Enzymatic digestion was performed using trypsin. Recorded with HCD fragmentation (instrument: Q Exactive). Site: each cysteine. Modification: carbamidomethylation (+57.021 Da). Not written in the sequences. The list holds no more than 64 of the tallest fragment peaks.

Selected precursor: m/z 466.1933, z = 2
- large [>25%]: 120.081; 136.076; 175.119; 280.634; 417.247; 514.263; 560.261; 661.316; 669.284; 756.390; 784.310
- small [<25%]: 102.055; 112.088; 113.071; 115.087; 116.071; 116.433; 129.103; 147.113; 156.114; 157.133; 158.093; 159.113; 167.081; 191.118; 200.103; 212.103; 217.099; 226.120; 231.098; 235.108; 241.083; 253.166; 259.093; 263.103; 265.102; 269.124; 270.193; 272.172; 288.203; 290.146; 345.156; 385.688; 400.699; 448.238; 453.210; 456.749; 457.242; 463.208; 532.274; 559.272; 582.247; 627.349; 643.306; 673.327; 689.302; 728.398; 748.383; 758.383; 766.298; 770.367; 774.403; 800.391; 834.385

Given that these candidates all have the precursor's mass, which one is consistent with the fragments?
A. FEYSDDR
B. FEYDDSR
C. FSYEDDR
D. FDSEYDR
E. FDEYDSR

Answer: D
Counting the matched b and y ions gives 3 for A, 2 for B, 4 for C, 7 for D and 4 for E.

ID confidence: firm, 98%
Marked peaks:
m/z 175.119: y1
m/z 290.146: y2
m/z 453.210: y3
m/z 582.247: y4
m/z 669.284: y5
m/z 784.310: y6
m/z 263.103: b2
m/z 158.093: y1-NH3
m/z 766.298: y6-H2O
m/z 235.108: a2
m/z 102.055: immonium E
m/z 112.088: immonium R-NH3
m/z 120.081: immonium F
m/z 136.076: immonium Y